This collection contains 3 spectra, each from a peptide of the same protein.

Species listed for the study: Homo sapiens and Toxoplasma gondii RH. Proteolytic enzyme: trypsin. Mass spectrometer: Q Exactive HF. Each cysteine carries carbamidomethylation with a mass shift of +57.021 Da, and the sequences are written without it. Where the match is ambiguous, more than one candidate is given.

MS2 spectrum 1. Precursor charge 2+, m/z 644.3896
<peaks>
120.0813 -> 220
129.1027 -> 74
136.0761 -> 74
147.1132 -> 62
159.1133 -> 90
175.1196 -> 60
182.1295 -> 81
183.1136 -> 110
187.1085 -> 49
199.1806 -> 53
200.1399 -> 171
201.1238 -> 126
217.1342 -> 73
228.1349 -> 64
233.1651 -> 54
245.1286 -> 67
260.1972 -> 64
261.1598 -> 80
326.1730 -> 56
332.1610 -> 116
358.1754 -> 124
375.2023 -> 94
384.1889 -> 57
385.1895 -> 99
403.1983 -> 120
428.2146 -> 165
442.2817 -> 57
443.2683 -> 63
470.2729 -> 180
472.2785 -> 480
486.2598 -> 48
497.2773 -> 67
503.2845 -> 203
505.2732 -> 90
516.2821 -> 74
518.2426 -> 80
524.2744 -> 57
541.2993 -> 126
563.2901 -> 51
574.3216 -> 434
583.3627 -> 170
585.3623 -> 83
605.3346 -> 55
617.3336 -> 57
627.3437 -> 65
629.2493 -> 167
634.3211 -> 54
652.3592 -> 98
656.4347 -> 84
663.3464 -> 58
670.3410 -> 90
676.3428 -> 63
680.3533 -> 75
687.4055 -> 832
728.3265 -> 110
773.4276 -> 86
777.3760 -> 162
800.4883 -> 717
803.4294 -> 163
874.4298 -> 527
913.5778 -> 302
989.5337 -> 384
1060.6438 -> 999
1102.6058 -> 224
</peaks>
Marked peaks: 147.11 (y1), 260.20 (y2), 503.28 (y4), 574.32 (y5), 687.41 (y6), 800.49 (y7), 913.58 (y8), 1060.64 (y9), 228.13 (b2), 375.20 (b3), 129.10 (y1-H2O), 486.26 (y4-NH3), 358.18 (b3-NH3), 470.27 (b4-H2O), 583.36 (b5-H2O), 200.14 (a2), 233.17 (internal-FL-CO), 261.16 (internal-FL), 428.21 (internal-LANE), 120.08 (immonium F)
Possible sequences: {"QVFLILANELK": "firm, 99%"}

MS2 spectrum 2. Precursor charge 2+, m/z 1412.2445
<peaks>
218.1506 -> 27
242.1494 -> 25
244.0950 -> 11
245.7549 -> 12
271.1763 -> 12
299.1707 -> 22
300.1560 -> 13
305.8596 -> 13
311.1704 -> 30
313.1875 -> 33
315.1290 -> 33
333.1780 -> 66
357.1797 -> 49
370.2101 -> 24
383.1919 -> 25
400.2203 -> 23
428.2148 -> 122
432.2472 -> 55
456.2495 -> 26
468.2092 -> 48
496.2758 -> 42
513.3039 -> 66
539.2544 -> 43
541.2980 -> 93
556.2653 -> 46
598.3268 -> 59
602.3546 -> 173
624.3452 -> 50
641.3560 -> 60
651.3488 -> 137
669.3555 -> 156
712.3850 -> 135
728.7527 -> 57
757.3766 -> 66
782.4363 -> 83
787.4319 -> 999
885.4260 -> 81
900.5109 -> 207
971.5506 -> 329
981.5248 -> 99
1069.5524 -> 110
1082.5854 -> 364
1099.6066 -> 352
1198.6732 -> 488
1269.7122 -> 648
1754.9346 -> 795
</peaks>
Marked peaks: 218.15 (y2), 333.18 (y3), 432.25 (y4), 602.35 (y6), 787.43 (y8), 900.51 (y9), 971.55 (y10), 1099.61 (y11), 1198.67 (y12), 1269.71 (y13), 1754.93 (y18), 242.15 (b3), 357.18 (b4), 428.21 (b5), 541.30 (b6), 669.36 (b7), 782.44 (b8), 1069.55 (b11), 712.39 (y7-H2O), 1082.59 (y11-NH3), 651.35 (b7-H2O), 400.22 (a5), 513.30 (a6), 244.10 (internal-GDA), 299.17 (internal-AVQ), 300.16 (internal-DAL), 313.19 (internal-ALQ), 370.21 (internal-AVQA)
Possible sequences: {"AIGDALQLSEAGAEEVAVQAIGQGIVDAK": "firm, 99%"}

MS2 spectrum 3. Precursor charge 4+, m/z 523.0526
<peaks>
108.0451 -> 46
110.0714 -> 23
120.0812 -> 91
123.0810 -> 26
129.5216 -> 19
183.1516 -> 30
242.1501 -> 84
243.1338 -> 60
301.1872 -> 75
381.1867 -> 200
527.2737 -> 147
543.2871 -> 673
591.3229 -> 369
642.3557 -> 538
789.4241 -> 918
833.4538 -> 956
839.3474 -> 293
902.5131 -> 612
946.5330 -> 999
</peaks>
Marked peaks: 301.19 (y3), 543.29 (y5), 642.36 (y6), 789.42 (y7), 902.51 (y8), 381.19 (b4), 591.32 (b6), 833.45 (b8), 946.53 (b9), 242.15 (internal-LQ), 243.13 (internal-IE), 110.07 (immonium H), 120.08 (immonium F)
Possible sequences: {"TAHAPLIELLQIFVNQGPK": "firm, 99%"}

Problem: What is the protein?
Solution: Eukaryotic translation initiation factor 3 subunit M (BN1205_006590, B9PQ71, Toxoplasma gondii).

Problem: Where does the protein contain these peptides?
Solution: QVFLILANELK (210-220), TAHAPLIELLQIFVNQGPK (287-305), AIGDALQLSEAGAEEVAVQAIGQGIVDAK (352-380).

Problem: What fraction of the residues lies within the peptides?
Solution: They cover 13% of the protein, 59 of its 463 residues.